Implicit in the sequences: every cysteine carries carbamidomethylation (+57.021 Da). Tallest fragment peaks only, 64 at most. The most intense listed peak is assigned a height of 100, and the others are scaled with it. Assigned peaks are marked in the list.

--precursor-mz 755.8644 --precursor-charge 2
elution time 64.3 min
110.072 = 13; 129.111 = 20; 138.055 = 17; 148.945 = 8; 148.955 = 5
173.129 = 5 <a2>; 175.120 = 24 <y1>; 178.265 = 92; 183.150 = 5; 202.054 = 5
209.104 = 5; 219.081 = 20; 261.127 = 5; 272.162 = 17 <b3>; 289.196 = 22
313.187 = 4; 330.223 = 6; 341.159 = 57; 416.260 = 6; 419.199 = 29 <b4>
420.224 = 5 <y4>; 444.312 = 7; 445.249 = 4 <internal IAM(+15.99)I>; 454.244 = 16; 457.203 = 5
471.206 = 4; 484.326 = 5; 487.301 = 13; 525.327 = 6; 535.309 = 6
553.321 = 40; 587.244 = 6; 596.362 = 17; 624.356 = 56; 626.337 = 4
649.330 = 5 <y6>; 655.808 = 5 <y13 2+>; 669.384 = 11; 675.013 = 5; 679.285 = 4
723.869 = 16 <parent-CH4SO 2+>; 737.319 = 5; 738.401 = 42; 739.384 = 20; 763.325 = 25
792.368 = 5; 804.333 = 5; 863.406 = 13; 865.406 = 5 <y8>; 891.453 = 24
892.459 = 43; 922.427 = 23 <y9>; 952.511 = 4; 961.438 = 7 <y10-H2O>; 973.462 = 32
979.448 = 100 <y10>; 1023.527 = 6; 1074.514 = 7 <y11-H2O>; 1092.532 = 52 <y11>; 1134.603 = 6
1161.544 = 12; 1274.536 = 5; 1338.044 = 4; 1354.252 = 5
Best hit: SIAM(+15.99)IGGTDQTSTGR
Posterior probability: 0.99
Chemical formula: C59H103N19O25S | Precursor error: +3.3 ppm | Intensity explained: 29% | Protein: Probable transcriptional regulator protein, LacI family (RHE_CH03622, Q2K459) | Taxon: Rhizobium etli | Order not fixed by the main ion series: S1-I2, T8-D9, Q10-T11, S12-G14

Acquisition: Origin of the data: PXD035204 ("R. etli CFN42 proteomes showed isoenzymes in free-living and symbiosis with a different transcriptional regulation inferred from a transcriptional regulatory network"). This sample is of Rhizobium etli CFN 42 origin. Recorded for this sample: strain: CFN42; material: bacteroids from root nodules; setting: symbiosis with Phaseolus vulgaris; time: 18 days post-inoculation. Peptides were generated by digestion with trypsin. Peptides were fragmented with HCD and the spectra were recorded on LTQ.